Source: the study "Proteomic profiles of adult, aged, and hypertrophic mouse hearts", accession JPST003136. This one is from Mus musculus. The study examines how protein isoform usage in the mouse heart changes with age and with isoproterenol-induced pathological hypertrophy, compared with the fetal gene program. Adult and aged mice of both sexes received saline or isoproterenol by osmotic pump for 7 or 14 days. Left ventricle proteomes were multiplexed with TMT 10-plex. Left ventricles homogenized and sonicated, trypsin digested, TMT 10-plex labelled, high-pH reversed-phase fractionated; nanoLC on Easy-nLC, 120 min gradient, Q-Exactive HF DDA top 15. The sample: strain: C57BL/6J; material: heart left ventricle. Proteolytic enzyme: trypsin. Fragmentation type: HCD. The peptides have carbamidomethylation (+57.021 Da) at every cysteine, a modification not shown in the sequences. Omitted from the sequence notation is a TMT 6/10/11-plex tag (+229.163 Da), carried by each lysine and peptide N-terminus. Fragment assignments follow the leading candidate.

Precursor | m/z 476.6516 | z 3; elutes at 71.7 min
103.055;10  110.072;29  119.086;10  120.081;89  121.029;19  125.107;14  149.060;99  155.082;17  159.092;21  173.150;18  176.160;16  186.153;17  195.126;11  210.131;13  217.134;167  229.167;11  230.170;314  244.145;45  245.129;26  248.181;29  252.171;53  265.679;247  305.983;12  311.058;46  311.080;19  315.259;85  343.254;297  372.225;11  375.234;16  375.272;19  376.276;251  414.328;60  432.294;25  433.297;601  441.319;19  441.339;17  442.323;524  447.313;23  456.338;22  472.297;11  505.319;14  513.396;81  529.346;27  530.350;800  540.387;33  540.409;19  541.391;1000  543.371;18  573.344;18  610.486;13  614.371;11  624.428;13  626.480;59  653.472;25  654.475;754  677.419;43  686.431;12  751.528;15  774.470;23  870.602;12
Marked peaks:
immonium F 120.081
internal PG 155.082
internal PF-CO 217.134
whole tag 230.170
internal PF 245.129
y3^2 265.679
a1 315.259
b1 343.254
y1 376.276
a2 414.328
y2 433.297
b2 442.323
a3 513.396
y3 530.350
b3 541.391
a4 626.480
b4 654.475
y4 677.419
b5 751.528
y5 774.470
Candidate: LVVLPFPGK, probability 0.99
PTMs: only the fixed ones
Chemical formula: C65[13C]8H120N12[15N]2O14
Precursor mass error: +0.9 ppm
Intensity explained: 86%
Cleavages seen: 8 of 8
Order not shown by the fragments: none